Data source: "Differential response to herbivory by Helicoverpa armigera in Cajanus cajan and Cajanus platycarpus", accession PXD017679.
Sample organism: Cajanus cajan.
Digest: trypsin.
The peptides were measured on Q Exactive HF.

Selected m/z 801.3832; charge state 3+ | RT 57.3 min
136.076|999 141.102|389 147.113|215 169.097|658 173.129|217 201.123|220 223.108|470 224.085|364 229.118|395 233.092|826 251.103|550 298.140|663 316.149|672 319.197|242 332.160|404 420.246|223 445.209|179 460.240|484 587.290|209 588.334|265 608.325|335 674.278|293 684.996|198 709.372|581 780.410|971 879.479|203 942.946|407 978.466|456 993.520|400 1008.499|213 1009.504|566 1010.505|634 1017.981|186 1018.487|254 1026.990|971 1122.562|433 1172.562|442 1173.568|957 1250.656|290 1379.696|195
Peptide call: YSVPAFENDEKENVATSTTTAK 99%
PTMs: none
Error: -0.3 ppm
Matched intensity: 65%
Bond coverage: 15 of 21
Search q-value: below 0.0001
Measured neutral mass: 2401.128 Da
Fragment ions: 136.08 -> Imm-Y, 780.41 -> y8, 1026.99 -> y19²⁺, 233.09 -> b2-H2O, 169.10 -> PA internal, 709.37 -> y7, 251.10 -> b2, 223.11 -> a2, 978.47 -> y18²⁺, 1122.56 -> y11, 942.95 -> y17²⁺, 332.16 -> b3-H2O, 993.52 -> y10, 141.10 -> PA-CO internal, 608.33 -> y6, 674.28 -> PAFEND internal, 1250.66 -> y12, 1018.49 -> y19-H2O²⁺ iso1, 319.20 -> y3, 420.25 -> y4, 201.12 -> y2-NH3, 147.11 -> y1, 879.48 -> y9, 685.00 -> y19³⁺, 1379.70 -> y13, 1017.98 -> y19-H2O²⁺, 445.21 -> PAFE internal